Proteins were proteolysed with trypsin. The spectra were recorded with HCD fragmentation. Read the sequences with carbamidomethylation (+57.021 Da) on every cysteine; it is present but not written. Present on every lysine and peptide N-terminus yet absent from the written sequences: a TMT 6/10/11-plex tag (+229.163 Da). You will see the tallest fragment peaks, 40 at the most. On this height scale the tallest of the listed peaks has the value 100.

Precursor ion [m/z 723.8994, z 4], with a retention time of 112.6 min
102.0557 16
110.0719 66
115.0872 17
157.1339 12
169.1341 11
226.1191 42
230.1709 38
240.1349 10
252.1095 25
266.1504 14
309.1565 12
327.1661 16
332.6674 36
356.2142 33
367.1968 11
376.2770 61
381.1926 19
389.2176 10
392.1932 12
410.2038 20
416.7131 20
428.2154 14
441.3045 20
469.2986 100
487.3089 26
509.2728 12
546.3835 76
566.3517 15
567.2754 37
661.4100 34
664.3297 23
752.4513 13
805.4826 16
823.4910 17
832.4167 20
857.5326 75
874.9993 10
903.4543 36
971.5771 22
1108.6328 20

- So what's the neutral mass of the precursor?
  Subtract 1.00728 from the m/z and multiply the result by 4: 2891.568 Da.

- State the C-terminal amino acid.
  Lysine (K).

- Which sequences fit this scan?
  GS(+79.97)LPPAALEPQTTVIHNPVDGIK
Reliability: 0.99
Next best: none

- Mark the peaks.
  b3-H3PO4 = 469.30, y3 = 546.38, y6 = 857.53, Imm-H = 110.07, y1 = 376.28, internal-PQ = 226.12, whole tag = 230.17, b3 = 567.28, b7 = 903.45, y4 = 661.41, b2-H3PO4 = 356.21, internal-HN = 252.11, b4 = 664.33, y7 = 971.58, b6 = 832.42, y8 = 1108.63, b7-H3PO4 = 805.48, internal-PQT = 327.17, Imm-E = 102.06, b4-H3PO4 = 566.35, internal-PPA = 266.15, internal-PQTT = 428.22, internal-PQT-H2O = 309.16, internal-PAA = 240.13

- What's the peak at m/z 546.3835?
  The peak at m/z 546.3835 comes from y3, that is, the last 3 residues (GIK), charge 1+.

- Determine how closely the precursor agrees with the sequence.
  The m/z calculates to 723.8964, so the error is +4.2 ppm.